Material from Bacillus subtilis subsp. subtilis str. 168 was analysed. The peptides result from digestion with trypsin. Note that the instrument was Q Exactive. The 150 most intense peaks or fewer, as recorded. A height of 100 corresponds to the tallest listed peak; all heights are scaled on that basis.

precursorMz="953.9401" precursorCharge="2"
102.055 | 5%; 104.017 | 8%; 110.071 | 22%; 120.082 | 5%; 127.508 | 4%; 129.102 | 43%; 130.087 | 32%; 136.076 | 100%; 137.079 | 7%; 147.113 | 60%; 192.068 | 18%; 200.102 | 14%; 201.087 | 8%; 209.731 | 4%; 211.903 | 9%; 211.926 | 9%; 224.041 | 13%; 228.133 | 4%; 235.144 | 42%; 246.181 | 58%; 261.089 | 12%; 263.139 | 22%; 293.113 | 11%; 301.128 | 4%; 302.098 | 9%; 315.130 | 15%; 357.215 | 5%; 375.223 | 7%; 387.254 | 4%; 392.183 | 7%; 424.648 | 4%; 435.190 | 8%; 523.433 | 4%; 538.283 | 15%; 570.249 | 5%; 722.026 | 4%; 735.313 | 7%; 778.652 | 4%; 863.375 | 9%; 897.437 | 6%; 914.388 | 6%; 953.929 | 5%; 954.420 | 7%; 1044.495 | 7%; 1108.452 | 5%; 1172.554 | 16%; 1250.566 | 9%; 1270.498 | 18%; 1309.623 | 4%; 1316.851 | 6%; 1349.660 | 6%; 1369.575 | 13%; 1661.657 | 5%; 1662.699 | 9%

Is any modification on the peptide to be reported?
No modifications to list.

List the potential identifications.
YVGDYHQFMEVYEVK
P(correct): 0.99

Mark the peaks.
* 102.055 = imm(E)
* 110.071 = imm(H)
* 120.082 = imm(F)
* 129.102 = y1-H2O
* 130.087 = y1-NH3
* 136.076 = imm(Y)
* 137.079 = imm(Y)+i
* 147.113 = y1
* 235.144 = a2
* 246.181 = y2
* 261.089 = internal-ME
* 263.139 = b2
* 293.113 = internal-YE
* 301.128 = internal-YH
* 357.215 = y3-H2O
* 375.223 = y3
* 392.183 = internal-EVY
* 435.190 = b4
* 538.283 = y4
* 735.313 = b6
* 863.375 = b7
* 897.437 = y7
* 1044.495 = y8
* 1172.554 = y9
* 1270.498 = b10
* 1309.623 = y10
* 1369.575 = b11